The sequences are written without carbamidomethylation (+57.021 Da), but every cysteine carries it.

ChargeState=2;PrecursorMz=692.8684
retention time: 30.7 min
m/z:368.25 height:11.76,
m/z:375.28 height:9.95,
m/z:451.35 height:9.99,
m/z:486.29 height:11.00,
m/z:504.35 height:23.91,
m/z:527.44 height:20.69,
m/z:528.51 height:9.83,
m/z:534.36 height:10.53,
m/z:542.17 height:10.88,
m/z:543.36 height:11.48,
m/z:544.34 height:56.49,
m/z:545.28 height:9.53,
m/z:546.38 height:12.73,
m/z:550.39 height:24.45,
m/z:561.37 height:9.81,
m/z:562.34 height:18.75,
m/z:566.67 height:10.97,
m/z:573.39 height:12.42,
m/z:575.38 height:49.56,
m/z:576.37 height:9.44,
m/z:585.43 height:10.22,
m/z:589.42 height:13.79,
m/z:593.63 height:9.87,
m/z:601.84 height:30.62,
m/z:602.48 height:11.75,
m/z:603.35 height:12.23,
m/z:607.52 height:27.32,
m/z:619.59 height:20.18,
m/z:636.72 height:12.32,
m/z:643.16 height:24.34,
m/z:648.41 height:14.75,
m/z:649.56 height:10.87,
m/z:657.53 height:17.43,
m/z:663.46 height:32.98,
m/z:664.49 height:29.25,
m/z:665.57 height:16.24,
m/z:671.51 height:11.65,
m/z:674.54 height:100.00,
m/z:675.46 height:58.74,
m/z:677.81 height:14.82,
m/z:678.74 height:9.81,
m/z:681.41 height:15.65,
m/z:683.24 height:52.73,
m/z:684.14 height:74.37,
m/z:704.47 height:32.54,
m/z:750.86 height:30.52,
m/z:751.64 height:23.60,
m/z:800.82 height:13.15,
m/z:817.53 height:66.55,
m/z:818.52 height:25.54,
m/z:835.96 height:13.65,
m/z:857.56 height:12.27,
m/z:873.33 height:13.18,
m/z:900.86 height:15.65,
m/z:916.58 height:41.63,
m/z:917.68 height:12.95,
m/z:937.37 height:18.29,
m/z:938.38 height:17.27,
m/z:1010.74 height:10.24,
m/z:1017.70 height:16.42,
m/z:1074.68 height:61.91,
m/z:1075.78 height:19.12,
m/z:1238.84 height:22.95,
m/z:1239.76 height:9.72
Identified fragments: prec-H2O++ (684.14), y7 (817.53), y10 (1074.68), y5 (575.38), y8 (916.58), b7-H2O (663.46), y6 (704.47), y11++ (601.84), y7 iso1 (818.52), b6-H2O (550.39), y4 (504.35), b12 (1238.84), y10 iso1 (1075.78), y9 (1017.70), b7 (681.41), y8 iso1 (917.68), b4 (368.25), b10 (1010.74), b5-H2O (451.35), y3 (375.28), b12 iso1 (1239.76), y5 iso1 (576.37)
Plausible peptides:
1. (-17.03)-QAKGTVIEAELDK [secure, 99%]
Mods: cyclisation to pyroglutamate on the N-terminus | Precursor error: -1.7 ppm | Intensity explained: 42% | Bond coverage: 10 of 12 | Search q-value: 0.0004 | Organism: Bacillus subtilis | Order not fixed by the main ion series: Q1-A2, L11-D12

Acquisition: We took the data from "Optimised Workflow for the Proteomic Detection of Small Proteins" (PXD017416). Species of origin: Bacillus subtilis subsp. subtilis str. 168. Sample details: strain: 168 trp+; material: cells (intracellular proteins); extract: Arg-C digest; method: LTQ Orbitrap Elite, CID. Fragmentation type: CID. Fragments were measured at unit resolution, so match them within 0.5 m/z.